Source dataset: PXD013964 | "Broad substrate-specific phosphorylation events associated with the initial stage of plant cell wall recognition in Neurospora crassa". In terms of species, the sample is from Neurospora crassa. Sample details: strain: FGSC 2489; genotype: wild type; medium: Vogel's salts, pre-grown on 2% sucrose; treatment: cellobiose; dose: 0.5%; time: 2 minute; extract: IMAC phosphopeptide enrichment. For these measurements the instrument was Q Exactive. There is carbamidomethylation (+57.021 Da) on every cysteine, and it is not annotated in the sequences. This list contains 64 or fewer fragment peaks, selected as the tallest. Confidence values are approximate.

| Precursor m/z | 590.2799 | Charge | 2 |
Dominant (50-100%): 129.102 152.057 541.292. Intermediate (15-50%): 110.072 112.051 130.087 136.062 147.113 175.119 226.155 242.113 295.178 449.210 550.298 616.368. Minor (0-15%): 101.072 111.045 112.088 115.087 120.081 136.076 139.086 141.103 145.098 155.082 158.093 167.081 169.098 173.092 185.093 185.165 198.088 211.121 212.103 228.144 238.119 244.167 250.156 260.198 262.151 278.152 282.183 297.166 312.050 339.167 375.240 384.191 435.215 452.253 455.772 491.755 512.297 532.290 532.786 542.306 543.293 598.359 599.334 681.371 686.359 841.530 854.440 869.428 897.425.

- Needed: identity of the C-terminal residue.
  Residue: arginine (R).

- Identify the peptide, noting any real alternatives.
  VLS(+79.97)NSSHLSR [high, 95%]

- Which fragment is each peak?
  {"immonium H": 110.072, "immonium R-NH3": 112.088, "y1-NH3": 158.093, "y1": 175.119, "a2": 185.165, "y2": 262.151, "b3-H3PO4": 282.183, "y3": 375.240, "y8-H3PO4 2+": 435.215, "y9-H3PO4 2+": 491.755, "y4": 512.297, "precursor-H3PO4 2+": 541.292, "y5": 599.334, "y6": 686.359, "y8-H3PO4": 869.428}

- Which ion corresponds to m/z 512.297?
  Identity of m/z 512.297: y4 - the last 4 residues (HLSR), charge 1+.

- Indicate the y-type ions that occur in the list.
  y1, y2, y3, y4, y5 and y6.

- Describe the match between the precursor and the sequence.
  theoretical_mz=590.2795; error=+0.6 ppm.